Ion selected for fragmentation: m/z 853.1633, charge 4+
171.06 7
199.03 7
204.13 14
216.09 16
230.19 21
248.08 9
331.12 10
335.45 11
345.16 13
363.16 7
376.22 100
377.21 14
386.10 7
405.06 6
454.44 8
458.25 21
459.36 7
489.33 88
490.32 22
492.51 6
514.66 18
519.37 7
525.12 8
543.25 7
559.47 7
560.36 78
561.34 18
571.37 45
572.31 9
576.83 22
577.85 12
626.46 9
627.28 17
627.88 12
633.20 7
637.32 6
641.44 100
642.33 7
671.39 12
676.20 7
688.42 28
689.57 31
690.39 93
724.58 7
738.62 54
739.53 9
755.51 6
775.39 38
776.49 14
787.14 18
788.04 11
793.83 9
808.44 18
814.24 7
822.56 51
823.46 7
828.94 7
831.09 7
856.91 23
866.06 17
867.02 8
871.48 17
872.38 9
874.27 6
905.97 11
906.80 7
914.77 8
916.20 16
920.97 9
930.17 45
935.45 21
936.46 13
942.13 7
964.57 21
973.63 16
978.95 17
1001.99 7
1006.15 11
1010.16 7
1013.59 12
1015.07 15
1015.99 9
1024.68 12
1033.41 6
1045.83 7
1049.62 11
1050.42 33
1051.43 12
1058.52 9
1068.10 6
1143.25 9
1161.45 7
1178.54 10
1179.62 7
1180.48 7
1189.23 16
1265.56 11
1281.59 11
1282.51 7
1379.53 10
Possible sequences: {"[TMT6plex]-DLLPSGS[Phospho]RDEPPPASQSTSQDC[Carbamidomethyl]SQALK[TMT6plex]": "65%", "[TMT6plex]-DLLPS[Phospho]GSRDEPPPASQSTSQDC[Carbamidomethyl]SQALK[TMT6plex]": "35%"}
The peaks do not settle the modification site.
Precursor neutral mass: 3408.624 Da
Peaks accounted for under the best match: {"b(1)": 345.16, "y(1)": 376.22, "y(1) isotope": 377.21, "b(2)": 458.25, "b(2) isotope": 459.36, "y(2)": 489.33, "y(2) isotope": 490.32, "b(8)-H3PO4^2+": 519.37, "y(3)": 560.36, "y(3) isotope": 561.34, "b(3)": 571.37, "b(3) isotope": 572.31, "b(9)-H3PO4^2+": 576.83, "y(9)^2+": 633.20, "b(10)-H3PO4^2+": 641.44, "y(4)-NH3": 671.39, "y(4)": 688.42, "b(10)^2+": 690.39, "b(12)-H3PO4^2+ or b(11)^2+": 738.62, "b(5)": 755.51, "y(5)": 775.39, "y(5) isotope": 776.49, "b(13)-H3PO4^2+ or b(12)^2+": 787.14, "b(14)-H3PO4^2+": 822.56, "b(15)-H3PO4^2+": 866.06, "b(14)^2+": 871.48, "b(15)-H2O^2+": 905.97, "b(16)-H3PO4^2+": 930.17, "y(6)": 935.45, "y(6) isotope": 936.46, "b(17)-H3PO4^2+": 973.63, "b(16)^2+": 978.95, "b(17)-H2O^2+": 1013.59, "y(7)-NH3": 1033.41, "y(7)": 1050.42, "y(7) isotope": 1051.43, "y(8)-NH3": 1161.45, "y(8)": 1178.54, "y(8) isotope": 1179.62, "b(20)^2+": 1180.48, "b(21)-H3PO4^2+": 1189.23, "y(9)": 1265.56, "b(10)-H3PO4": 1281.59, "b(10)-H3PO4 isotope": 1282.51, "b(10)": 1379.53}

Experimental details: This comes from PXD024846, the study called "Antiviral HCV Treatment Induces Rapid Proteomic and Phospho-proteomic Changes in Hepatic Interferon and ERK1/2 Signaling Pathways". In terms of species, the sample is from Homo sapiens. The sample: material: liver biopsy; clinical group: chronic hepatitis C virus infection; treatment: before and after direct-acting antiviral therapy mixed in TMT plex. Data acquired on Orbitrap Fusion. Fragment masses are of low resolution, good to about 0.5 m/z.